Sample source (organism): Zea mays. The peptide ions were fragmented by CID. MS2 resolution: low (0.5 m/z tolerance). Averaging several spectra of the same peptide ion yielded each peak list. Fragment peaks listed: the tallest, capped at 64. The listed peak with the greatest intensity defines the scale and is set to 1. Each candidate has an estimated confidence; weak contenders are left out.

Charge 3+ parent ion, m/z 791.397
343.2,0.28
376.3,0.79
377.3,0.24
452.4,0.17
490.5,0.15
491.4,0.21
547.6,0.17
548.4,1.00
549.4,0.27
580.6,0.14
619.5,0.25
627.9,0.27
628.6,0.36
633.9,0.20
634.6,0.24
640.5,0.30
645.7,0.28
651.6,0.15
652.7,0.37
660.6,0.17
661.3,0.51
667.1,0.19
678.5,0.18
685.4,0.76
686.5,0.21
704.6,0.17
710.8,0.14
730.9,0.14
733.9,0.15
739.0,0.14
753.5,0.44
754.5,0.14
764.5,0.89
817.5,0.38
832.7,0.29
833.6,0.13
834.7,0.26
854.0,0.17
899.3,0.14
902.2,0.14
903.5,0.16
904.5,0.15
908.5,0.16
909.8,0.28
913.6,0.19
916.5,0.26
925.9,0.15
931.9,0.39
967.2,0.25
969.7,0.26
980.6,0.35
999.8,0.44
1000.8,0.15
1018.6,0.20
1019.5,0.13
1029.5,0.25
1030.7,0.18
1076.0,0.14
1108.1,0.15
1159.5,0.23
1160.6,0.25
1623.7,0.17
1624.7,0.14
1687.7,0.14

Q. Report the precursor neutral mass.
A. Taking the proton mass 1.00728 off the m/z and then multiplying by 3 gives 2371.169 Da.

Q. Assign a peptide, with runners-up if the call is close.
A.
#1 (tmt)-M(ox)VNNIYLNM(ox)DAFHGDK(tmt) - 99%

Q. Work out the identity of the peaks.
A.
* 548.4 = y3
* 376.3 = y1
* 685.4 = y4
* 817.5 = b5
* 980.6 = b6
* 640.5 = y9++
* 549.4 = y3 isotope
* 491.4 = y2
* 686.5 = y4 isotope
* 1018.6 = y7
* 704.6 = b4
* 547.6 = b7++
* 452.4 = y6++
* 903.5 = y6
* 1019.5 = y7 isotope

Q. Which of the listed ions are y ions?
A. y1, y2, y3, y4, y6, y7 and y9.